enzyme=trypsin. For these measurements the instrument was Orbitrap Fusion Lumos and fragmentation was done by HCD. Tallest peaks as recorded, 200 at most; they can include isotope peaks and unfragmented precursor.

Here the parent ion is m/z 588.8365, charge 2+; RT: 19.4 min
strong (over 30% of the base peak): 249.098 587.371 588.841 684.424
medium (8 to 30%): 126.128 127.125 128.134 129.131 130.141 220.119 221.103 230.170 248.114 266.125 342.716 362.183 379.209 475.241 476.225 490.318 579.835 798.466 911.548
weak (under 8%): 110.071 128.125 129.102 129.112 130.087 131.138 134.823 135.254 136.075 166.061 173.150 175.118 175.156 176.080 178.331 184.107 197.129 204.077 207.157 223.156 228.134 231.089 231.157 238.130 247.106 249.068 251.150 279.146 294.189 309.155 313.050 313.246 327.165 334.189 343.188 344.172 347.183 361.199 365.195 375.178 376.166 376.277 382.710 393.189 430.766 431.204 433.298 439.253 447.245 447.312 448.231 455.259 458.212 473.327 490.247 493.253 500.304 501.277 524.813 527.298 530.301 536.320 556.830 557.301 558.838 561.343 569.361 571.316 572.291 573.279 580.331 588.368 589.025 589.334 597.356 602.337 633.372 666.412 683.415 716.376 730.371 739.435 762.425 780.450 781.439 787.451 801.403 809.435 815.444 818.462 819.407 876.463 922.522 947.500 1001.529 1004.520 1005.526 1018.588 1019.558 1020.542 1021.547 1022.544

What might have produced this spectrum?
QHLNPPGGK[+229.1629] [99%]

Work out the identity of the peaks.
110.07 → imm H
126.13 → reporter ion
127.13 → reporter ion
128.13 → reporter ion
128.13 → reporter ion
129.13 → reporter ion
130.14 → reporter ion
131.14 → reporter ion
223.16 → int(HL-CO)
228.13 → int(LN)
230.17 → cleaved tag
238.13 → a2
248.11 → b2-H2O
249.10 → b2-NH3
251.15 → int(HL)
266.13 → b2
294.19 → y4++
309.16 → int(NPP)
342.72 → y5++
361.20 → b3-H2O
362.18 → b3-NH3
365.20 → int(HLN)
376.28 → y1
379.21 → b3
433.30 → y2
475.24 → b4-H2O
476.23 → b4-NH3
490.32 → y3
493.25 → b4
524.81 → y8++
569.36 → y4-H2O
572.29 → b5-H2O
573.28 → b5-NH3
579.84 → p-H2O++
580.33 → p-H2O++ 13C
588.84 → p++
684.42 → y5
781.44 → y6-NH3
798.47 → y6
801.40 → b8
911.55 → y7

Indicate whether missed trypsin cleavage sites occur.
The peptide contains none.

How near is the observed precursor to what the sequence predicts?
m/z (calc) = 588.8380; error = -2.5 ppm.

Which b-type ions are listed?
b2, b3, b4 and b8.

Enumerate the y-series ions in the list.
y1, y2, y3, y4, y5, y6, y7 and y8.